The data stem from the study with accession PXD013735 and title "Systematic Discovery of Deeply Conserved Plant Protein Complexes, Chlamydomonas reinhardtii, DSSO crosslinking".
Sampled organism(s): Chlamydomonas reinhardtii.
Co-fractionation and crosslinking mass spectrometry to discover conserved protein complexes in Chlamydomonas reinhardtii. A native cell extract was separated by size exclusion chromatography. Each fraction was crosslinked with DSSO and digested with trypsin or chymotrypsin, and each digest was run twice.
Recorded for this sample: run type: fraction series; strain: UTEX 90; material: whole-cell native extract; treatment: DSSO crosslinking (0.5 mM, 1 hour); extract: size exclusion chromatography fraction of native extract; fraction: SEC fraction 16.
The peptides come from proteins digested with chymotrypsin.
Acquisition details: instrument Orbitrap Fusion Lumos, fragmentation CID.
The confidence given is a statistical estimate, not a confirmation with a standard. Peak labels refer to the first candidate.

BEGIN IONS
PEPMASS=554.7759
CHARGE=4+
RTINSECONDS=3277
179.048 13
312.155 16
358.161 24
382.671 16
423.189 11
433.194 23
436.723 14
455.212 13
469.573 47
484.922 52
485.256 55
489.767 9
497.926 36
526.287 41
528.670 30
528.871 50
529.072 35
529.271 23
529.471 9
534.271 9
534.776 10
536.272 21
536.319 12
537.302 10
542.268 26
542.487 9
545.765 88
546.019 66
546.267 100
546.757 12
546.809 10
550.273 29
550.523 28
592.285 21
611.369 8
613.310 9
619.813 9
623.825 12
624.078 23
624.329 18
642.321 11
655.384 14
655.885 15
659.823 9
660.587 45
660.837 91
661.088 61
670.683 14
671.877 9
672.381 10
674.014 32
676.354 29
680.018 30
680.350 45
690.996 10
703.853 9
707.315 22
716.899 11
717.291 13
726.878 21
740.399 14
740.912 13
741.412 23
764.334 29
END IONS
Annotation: y1 179.048 | y5 592.285 | y6 707.315 | y7 764.334 | y7++ 382.671 | y8++ 433.194 | b12++ 619.813 | b13++ 676.354 | b14++ 726.878 | b14+++ 484.922 | b16+++ 542.268 | b18+++ 613.310 | b19+++ 642.321 | b20+++ 680.018 | b4-NH3 455.212 | precursor-H2O++++ 550.273 | precursor-NH3++++ 550.523 | b14+++ iso1 485.256 | b20+++ iso1 680.350
Top hit: KIDDHM[+15.9949]GIAIAGLTGDGRSLC[+57.0215]
How sure: fairly high, 90%
Elemental formula: C91H154N28O32S2
Calculated monoisotopic mass: 2215.0725 Da
Precursor error: +0.9 ppm
Explained intensity: 30%
Cleavages seen: 8 of 20
Protein match: Proteasome endopeptidase complex (CHLRE_06g304300v5, A0A2K3DR83)
Measured neutral mass: 2215.074 Da
Order not shown by the fragments: K1-G12, G17-R18